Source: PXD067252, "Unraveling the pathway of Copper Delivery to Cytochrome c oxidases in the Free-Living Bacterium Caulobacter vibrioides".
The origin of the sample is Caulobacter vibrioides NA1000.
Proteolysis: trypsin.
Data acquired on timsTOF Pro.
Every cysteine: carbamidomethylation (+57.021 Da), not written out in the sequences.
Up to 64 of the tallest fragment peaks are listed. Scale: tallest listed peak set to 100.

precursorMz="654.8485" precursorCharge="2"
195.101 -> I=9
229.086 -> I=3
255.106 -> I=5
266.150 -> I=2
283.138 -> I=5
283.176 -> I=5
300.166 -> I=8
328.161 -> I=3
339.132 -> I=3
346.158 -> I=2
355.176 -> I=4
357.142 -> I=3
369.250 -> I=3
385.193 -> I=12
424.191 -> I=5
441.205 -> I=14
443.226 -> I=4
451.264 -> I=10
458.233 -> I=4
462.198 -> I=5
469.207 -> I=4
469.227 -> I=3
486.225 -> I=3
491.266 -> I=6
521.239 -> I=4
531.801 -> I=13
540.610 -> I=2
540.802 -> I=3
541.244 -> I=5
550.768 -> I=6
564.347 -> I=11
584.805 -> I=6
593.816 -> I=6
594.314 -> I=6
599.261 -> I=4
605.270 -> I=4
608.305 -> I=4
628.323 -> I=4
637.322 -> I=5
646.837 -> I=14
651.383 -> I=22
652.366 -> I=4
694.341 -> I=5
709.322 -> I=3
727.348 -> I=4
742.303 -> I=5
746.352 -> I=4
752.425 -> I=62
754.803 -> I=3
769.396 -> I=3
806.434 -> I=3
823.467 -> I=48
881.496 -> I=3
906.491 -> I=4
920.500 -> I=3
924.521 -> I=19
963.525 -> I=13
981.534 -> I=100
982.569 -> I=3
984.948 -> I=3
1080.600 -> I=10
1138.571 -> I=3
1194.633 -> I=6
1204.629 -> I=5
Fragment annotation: 451.264 [y3 +YIR]; 564.347 [y4 +L]; 651.383 [y5 +S]; 752.425 [y6 +T]; 823.467 [y7 +A]; 924.521 [y8 +T]; 981.534 [y9 +G]; 491.266 [y9²⁺]; 1080.600 [y10 +V]; 540.802 [y10²⁺]; 1194.633 [y12 +GG]; 328.161 [b4]; 486.225 [b6 +GT]; 806.434 [y7-NH3]; 906.491 [y8-H2O]; 963.525 [y9-H2O]; 531.801 [y10-H2O²⁺]; 469.207 [b6-NH3]; 727.348 [b9-H2O]; 300.166 [a4]; 458.233 [a6]
Ranking: {"NGGVGTATSLYIR": "99%"}
Chemical formula: C56H93N17O19; Explained intensity: 63%; Cleavages seen: 9 of 12; Source protein: Vitamin B12 receptor (CCNA_01826, A0A0H3C7I0)